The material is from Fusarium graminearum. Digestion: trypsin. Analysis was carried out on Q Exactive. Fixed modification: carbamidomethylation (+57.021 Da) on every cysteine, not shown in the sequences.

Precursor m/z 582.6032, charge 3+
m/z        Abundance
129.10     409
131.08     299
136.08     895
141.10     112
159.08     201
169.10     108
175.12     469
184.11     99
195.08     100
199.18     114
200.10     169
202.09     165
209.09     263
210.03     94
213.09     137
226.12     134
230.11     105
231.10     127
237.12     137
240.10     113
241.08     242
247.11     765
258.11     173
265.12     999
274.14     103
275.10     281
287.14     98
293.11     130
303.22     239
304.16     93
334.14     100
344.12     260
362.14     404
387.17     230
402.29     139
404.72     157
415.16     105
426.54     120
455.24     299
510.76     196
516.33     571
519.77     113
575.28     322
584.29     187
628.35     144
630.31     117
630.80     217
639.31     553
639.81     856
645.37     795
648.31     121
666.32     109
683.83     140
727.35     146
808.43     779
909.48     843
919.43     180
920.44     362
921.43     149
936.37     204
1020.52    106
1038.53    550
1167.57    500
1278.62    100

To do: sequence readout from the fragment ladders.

Precursor m/z 582.6032, charge 3+, neutral mass 1744.788 Da.

Start at 19.018 (water plus a proton) and follow the y series from the C-terminus:
y1 175.12: +156.10 = R
y2 303.22: +128.10 = K
y3 402.29: +99.07 = V
y4 516.33: +114.04 = N
y5 645.37: +129.04 = E
y6 808.43: +163.06 = Y
y7 909.48: +101.05 = T
y8 1038.53: +129.05 = E
y9 1167.57: +129.04 = E
Spacing between the final y ion and MH+: 578.23 = an unassigned stretch

That gives <578.23>EETYENVKR; these steps do not settle the rest.

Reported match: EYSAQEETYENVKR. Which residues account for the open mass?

578.23 Da is EYSAQ, whose residues add up to 578.234.
Total: 1744.790 Da calculated, 1744.788 Da from the precursor.

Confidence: very strong, 99%
Peak labels:
265.12: a2
136.08: Imm-Y
639.81: y10-NH3²⁺
909.48: y7
645.37: y5
808.43: y6
516.33: y4
639.31: y10-H2O²⁺
1038.53: y8
1167.57: y9
175.12: y1
362.14: b3-H2O
575.28: y9-H2O²⁺
131.08: internal SA-CO
455.24: y7²⁺
275.10: b2-H2O
303.22: y2
159.08: internal SA
510.76: y8-H2O²⁺
584.29: y9²⁺
258.11: internal QE
200.10: internal AQ
404.72: y6²⁺
727.35: y12²⁺
628.35: y5-NH3
683.83: y11²⁺
402.29: y3
213.09: internal ET-H2O
293.11: b2
231.10: internal ET
648.31: y10²⁺
240.10: internal QE-H2O
519.77: y8²⁺
230.11: internal QE-CO
287.14: internal SAQ